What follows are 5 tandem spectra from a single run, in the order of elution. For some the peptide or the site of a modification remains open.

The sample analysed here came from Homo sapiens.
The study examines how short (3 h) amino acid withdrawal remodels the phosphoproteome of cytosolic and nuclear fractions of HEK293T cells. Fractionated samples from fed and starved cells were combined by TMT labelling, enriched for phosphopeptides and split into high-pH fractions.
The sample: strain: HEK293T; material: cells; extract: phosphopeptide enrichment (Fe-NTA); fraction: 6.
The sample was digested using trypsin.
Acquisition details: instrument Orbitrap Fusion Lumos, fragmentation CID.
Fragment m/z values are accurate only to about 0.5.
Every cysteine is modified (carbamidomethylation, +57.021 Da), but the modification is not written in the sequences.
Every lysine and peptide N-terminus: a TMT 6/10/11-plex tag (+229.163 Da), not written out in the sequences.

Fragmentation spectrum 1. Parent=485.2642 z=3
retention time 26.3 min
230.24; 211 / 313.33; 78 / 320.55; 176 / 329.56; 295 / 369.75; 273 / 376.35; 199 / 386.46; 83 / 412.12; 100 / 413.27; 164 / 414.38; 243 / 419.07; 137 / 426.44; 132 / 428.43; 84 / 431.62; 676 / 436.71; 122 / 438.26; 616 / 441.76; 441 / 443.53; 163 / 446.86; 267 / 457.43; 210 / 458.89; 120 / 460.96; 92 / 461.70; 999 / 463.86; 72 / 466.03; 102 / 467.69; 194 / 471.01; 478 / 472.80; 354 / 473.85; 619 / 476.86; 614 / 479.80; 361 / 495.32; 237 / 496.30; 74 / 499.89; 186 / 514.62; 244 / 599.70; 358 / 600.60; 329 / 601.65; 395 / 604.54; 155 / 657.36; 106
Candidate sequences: unidentified

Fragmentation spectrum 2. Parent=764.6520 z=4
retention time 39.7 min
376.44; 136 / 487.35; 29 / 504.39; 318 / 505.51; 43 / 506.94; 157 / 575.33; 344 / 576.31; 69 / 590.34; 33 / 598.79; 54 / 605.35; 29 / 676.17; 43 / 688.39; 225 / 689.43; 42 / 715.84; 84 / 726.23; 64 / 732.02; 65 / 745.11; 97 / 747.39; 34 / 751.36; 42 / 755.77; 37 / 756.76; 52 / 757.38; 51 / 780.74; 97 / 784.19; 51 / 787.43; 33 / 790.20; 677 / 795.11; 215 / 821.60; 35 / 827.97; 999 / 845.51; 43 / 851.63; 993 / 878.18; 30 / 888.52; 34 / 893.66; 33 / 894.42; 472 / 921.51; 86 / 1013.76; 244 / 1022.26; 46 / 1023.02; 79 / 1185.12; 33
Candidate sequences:
1. TDSQSVRHS(+79.97)PIAPSSPSPQVLAQK | uncertain
2. TDS(+79.97)QSVRHSPIAPSSPSPQVLAQK | outside chance
3. TDSQSVRHSPIAPSS(+79.97)PSPQVLAQK | outside chance
4. T(+79.97)DSQSVRHSPIAPSSPSPQVLAQK | outside chance
Fragment assignments (top candidate):
827.97	b21+++
851.63	b22+++
790.20	b20+++
894.42	b23+++
575.33	y3+
504.39	y2+
1013.76	b17-H2O++
688.39	y4+
795.11	b12++
506.94	y7++
376.44	y1+
921.51	b15-H2O++
576.31	y3+ 13C
1022.26	b18-H3PO4++
505.51	y2+ 13C
689.43	y4+ 13C
787.43	y5+
487.35	y2-NH3+
605.35	b9-H3PO4++

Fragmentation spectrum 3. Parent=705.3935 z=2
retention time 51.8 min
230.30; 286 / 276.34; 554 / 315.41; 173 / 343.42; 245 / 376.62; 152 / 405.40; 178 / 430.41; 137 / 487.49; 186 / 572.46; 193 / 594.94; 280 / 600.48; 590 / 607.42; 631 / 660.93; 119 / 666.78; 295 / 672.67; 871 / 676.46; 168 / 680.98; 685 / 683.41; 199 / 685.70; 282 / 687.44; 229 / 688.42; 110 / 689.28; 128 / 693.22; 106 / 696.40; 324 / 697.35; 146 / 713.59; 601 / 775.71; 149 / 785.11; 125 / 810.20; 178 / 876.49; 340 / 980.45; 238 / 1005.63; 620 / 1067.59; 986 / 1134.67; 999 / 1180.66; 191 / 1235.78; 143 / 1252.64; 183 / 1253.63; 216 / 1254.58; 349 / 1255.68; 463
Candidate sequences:
1. ISGLIYEETR | secure
Theoretical neutral mass: 1408.7765 Da; Mass error: -2.9 ppm; Protein: Histone H4 (H4C1, P62805)
Fragment assignments:
1134.67	b8+
1067.59	y9+
1005.63	b7+
713.59	b5+
600.48	b4+
276.34	y2+
876.49	b6+
696.40	parent-H2O++
343.42	b1+
980.45	y8+
572.46	a4+
487.49	b3+
405.40	y3+
315.41	a1+
1235.78	b9+
430.41	b2+

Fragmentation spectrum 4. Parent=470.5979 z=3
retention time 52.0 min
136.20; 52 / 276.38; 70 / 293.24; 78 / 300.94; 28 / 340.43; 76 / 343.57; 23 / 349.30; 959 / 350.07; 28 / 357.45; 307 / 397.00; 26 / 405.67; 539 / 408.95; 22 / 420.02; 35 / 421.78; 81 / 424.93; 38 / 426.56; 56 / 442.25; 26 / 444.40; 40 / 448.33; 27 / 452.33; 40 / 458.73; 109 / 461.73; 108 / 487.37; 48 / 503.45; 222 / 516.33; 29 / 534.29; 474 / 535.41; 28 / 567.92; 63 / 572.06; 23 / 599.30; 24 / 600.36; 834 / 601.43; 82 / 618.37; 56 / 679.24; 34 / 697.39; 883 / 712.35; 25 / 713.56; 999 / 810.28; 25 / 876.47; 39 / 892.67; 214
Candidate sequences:
1. ISGLIYEETR | secure
Theoretical neutral mass: 1408.7765 Da; Mass error: -3.3 ppm; Protein: Histone H4 (H4C1, P62805)
Fragment assignments:
713.56	b5+
349.30	y5++
697.39	y5+
600.36	b4+
405.67	y6++
534.29	y4+
357.45	b5++
503.45	b7++
601.43	b4+ 13C
276.38	y2+
567.92	b8++
618.37	b9++
136.20	Imm-Y
487.37	b3+
876.47	b6+
516.33	y4-H2O+
535.41	y4+ 13C

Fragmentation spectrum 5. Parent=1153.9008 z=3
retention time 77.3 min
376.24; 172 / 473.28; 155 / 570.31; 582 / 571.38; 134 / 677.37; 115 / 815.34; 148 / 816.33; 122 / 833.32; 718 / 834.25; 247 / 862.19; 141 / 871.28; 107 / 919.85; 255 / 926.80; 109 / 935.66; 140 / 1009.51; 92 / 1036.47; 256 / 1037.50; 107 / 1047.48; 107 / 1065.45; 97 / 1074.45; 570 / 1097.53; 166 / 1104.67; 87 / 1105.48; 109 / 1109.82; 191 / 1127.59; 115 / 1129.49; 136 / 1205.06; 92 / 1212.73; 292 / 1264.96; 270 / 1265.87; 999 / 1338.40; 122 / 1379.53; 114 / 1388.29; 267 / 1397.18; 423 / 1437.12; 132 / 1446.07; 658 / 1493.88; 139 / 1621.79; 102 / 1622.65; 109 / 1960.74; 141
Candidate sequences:
1. ENGFSS(+79.97)PPQIKDEPEDDGYFVPPK | favoured
2. ENGFS(+79.97)SPPQIKDEPEDDGYFVPPK | outside chance
Protein: DNA topoisomerase 1 (TOP1, P11387)
Fragment assignments (top candidate):
833.32	b6-H3PO4+
1446.07	b21++
570.31	y3+
1212.73	b17++
1264.96	y18++
1036.47	y7+
919.85	b12++
834.25	b6-H3PO4+ 13C
376.24	y1+
1097.53	b15++
473.28	y2+
935.66	b13-H3PO4++
1493.88	b23-H3PO4++
571.38	y3+ 13C
1437.12	b21-NH3++ or b21-H2O++
677.37	b4+
1622.65	y12+ 13C
1037.50	y7+ 13C
871.28	b12-H3PO4++
1047.48	y14++
1621.79	y12+